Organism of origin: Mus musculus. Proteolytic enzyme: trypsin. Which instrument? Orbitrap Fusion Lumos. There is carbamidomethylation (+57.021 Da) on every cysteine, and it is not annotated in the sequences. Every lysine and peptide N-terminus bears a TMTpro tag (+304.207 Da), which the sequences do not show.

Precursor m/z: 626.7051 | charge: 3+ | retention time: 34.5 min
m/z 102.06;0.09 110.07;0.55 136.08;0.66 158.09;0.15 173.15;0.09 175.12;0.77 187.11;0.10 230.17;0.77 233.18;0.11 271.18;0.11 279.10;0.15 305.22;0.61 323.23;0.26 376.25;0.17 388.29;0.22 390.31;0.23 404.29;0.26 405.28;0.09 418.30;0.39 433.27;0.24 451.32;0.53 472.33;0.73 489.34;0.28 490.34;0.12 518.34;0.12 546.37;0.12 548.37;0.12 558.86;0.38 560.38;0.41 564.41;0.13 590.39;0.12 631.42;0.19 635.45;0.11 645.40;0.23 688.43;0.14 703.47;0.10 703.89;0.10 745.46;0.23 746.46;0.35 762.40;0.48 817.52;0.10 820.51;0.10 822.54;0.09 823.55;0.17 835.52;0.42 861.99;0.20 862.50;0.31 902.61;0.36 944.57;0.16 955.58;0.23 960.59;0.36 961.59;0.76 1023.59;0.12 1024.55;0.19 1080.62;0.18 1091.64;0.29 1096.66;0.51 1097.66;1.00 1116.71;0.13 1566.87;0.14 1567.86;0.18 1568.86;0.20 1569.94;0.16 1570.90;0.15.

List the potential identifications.
VNEDPKDALLR (prob. 99%)

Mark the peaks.
175.12 is y1, 472.33 is y4, 305.22 is cleaved tag, 762.40 is b4, 558.86 is y7++, 404.29 is b1, 158.09 is y1-NH3, 1116.71 is y7, 490.34 is a2, 271.18 is y2-NH3, 703.89 is b7++, 102.06 is imm E

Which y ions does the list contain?
y1, y4 and y7.

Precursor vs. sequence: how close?
We calculate m/z 626.7029, so the error is +3.6 ppm.

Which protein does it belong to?
Kinesin-like protein KIF3B (Kif3b, Q61771), residues 346 to 356.